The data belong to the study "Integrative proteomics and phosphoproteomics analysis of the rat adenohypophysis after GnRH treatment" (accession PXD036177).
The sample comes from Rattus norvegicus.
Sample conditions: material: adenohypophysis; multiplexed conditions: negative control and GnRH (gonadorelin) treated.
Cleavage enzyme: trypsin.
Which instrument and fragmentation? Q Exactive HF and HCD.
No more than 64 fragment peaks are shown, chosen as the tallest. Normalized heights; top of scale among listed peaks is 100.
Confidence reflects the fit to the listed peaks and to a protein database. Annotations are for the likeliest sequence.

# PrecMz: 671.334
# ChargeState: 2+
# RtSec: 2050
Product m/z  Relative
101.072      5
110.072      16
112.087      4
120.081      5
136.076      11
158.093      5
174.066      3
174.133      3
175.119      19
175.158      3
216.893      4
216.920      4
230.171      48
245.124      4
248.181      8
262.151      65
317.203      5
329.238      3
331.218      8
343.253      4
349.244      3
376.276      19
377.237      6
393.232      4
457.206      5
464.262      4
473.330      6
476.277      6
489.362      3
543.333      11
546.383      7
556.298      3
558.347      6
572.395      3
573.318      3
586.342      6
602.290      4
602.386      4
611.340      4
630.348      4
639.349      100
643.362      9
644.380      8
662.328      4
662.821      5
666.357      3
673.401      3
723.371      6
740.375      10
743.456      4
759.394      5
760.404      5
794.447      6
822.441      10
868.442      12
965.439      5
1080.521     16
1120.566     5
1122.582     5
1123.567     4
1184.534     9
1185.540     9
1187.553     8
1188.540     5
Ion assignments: 175.119 y1+, 262.151 y2+, 602.290 y5+, 965.439 y8+, 377.237 b1+, 611.340 b3+, 868.442 b5+, 1080.521 b7+, 158.093 y1-NH3+, 245.124 y2-NH3+, 457.206 y4-NH3+, 349.244 a1+, 662.328 p-H2O++, 662.821 p-NH3++, 101.072 Imm-Q, 112.087 Imm-R-NH3, 120.081 Imm-F, 230.171 cleaved tag
Candidate: [+229.1629]-FSFEQPDSR 0.90
Modified residues: a TMT 6/10/11-plex tag on the N-terminus; Monoisotopic mass: 1340.6564 Da; Explained intensity: 37%; Organism: Rattus norvegicus; Observed mass: 1340.653 Da; Residues whose order the peaks leave open: S2-F3, P6-D7